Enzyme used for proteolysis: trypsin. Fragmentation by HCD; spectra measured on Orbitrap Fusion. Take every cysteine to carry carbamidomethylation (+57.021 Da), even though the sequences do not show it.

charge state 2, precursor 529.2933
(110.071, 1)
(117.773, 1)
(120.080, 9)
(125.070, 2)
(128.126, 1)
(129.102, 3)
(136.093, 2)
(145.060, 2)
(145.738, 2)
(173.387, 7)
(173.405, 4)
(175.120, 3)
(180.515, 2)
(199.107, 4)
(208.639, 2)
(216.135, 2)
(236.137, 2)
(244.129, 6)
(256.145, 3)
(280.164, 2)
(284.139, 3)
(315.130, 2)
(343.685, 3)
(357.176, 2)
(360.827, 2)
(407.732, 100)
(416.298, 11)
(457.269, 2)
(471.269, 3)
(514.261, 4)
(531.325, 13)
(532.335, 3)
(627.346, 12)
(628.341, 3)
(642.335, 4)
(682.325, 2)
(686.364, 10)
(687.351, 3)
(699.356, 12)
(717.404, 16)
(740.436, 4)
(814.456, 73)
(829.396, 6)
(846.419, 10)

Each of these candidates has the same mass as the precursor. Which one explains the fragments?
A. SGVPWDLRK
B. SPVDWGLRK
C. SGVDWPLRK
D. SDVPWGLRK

Answer: A, SGVPWDLRK.

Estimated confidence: near certain, 99%
Ions assigned: y1-H2O = 129.102; b2 = 145.060; a3 = 216.135; b3 = 244.129; int(PW-CO) = 256.145; int(PW) = 284.139; y6 2+ = 407.732; y3 = 416.298; y7 2+ = 457.269; y4 = 531.325; y5 = 717.404; y6 = 814.456